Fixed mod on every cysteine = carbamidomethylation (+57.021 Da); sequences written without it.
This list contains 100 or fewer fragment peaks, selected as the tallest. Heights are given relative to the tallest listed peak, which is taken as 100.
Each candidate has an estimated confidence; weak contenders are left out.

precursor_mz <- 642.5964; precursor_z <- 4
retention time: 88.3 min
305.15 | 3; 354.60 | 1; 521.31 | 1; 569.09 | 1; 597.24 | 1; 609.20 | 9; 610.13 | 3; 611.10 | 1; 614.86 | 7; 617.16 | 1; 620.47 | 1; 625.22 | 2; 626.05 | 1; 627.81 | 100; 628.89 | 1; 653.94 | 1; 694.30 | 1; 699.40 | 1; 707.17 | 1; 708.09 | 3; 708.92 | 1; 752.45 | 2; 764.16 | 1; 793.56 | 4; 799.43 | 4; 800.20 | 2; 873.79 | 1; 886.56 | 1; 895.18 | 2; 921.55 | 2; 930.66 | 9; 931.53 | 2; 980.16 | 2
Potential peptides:
* TAEAVHFATLLYKELTAVPYMAK: probable
PTMs: none | Theoretical neutral mass: 2566.3505 Da | Bond coverage: 1 of 22 | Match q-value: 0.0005
Ion assignments:
mz,ion
609.20,y5 or b6
921.55,b17-H2O++
930.66,b17++

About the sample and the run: Protein digestion was performed with trypsin. The peptide ions were fragmented by CID. The fragment scans are low resolution (about ±0.5 m/z).